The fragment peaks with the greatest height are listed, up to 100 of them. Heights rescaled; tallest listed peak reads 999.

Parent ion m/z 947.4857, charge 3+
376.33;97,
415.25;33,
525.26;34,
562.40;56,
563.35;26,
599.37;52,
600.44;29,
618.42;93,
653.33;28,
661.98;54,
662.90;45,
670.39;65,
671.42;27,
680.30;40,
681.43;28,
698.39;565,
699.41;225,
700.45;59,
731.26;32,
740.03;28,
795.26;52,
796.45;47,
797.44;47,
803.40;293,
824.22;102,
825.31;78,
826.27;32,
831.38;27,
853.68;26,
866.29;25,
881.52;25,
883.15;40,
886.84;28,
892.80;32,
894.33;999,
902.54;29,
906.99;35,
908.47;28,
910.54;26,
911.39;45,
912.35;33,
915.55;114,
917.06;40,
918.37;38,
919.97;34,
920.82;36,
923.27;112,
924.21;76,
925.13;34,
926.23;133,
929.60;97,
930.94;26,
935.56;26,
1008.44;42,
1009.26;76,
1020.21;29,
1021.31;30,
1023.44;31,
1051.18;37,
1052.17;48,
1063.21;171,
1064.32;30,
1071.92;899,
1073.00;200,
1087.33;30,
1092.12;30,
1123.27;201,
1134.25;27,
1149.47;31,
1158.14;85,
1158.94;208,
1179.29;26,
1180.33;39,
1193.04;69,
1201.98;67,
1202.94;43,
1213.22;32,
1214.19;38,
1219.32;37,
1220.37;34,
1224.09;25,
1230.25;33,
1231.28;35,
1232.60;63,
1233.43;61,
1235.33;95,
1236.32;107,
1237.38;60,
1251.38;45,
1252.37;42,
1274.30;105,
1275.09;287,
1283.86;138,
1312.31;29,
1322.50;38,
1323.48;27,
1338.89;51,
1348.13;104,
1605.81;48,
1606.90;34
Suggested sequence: (+229.16)-NAPSVPPQNTPQ(+0.98)EAQQVDM(+15.99)WK(+229.16) (very low, 35%); or (+229.16)-NAPSVPPQNTPQEAQQ(+0.98)VDM(+15.99)WK(+229.16) (very low, 25%); or (+229.16)-NAPSVPPQNTPQEAQ(+0.98)QVDM(+15.99)WK(+229.16) (very low, 15%); or (+229.16)-NAPSVPPQNTPQEAQQVDM(+15.99)WK(+229.16) at M+1 (very low, 15%)
Labelled peaks, assuming the first:
y1: 376.33
b10 2+: 618.42
b5: 698.39
b5 iso1: 699.41
b6: 795.26
y11 2+: 803.40
y4: 824.22
y5: 923.27
y5 iso1: 924.21
y15 2+: 1023.44
y16-H2O 2+ or y16-NH3 2+: 1063.21
y16 2+: 1071.92
y7: 1179.29
b10: 1235.33

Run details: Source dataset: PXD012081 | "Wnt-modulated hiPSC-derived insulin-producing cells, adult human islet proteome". Derived from Homo sapiens. Conditions of this sample: run type: fraction series; material: hiPSC-derived pancreatic endocrine cells and adult pancreatic islets (mixed in TMT pool); extract: basic pH reversed-phase peptide fraction. The proteins had been digested by trypsin. Fragmentation was carried out by CID, with Orbitrap Fusion as the instrument. MS2 resolution: low (0.5 m/z tolerance).